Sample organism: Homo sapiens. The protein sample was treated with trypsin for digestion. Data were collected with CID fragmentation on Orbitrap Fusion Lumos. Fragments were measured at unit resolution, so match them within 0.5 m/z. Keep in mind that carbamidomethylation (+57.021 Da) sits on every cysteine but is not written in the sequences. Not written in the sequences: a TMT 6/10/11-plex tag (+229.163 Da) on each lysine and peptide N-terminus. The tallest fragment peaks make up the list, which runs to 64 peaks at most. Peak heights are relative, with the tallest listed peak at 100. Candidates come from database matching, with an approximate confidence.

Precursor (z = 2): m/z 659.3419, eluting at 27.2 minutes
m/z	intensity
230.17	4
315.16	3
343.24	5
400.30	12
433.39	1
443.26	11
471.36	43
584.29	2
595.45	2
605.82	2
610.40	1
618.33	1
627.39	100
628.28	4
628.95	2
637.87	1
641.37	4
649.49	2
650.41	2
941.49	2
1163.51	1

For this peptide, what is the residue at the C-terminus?
Lysine (K).

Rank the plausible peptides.
1) M(+15.99)YESEGK (strong)

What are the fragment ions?
433.39 = y2 | 471.36 = y6²⁺ | 641.37 = a3 | 650.41 = prec-H2O²⁺

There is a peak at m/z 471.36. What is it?
The peak at m/z 471.36 is the ion y6²⁺, which here means the last 6 residues (YESEGK), charge 2+.

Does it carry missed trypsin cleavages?
Count: 0.

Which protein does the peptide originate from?
Uveal autoantigen with coiled-coil domains and ankyrin repeats (UACA, Q9BZF9), residues 506 to 512.